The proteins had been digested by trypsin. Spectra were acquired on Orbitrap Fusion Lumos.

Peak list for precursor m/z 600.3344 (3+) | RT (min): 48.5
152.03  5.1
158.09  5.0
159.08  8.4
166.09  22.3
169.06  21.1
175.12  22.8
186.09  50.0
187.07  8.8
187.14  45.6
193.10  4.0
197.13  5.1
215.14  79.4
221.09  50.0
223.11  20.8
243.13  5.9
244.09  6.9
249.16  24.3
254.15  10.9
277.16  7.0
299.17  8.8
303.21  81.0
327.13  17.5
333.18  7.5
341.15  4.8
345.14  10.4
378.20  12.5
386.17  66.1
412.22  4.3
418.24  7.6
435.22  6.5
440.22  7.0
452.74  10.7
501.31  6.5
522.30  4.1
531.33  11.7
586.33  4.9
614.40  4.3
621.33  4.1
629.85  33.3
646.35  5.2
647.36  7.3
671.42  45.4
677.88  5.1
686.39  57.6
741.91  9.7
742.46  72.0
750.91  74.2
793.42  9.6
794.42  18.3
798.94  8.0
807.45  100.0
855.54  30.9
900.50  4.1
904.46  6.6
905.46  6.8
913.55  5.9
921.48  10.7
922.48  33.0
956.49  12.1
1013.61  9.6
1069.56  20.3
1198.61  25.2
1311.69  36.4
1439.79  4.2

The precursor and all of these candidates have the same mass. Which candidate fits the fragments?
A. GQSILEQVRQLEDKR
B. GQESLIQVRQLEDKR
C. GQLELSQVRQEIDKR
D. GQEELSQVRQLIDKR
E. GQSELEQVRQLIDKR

C fits best. Matched b and y ion counts: 7 for A, 7 for B, 12 for C, 6 for D and 6 for E.

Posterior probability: 0.99
Peak annotations:
158.09	a2
169.06	b2-NH3
175.12	y1
186.09	b2
299.17	b3
303.21	y2
418.24	y3
522.30	y8²⁺
531.33	y4
586.33	y9²⁺
621.33	y10-NH3²⁺
629.85	y10²⁺
677.88	y11-NH3²⁺
686.39	y11²⁺
741.91	y12-H2O²⁺
750.91	y12²⁺
798.94	y13-NH3²⁺
807.45	y13²⁺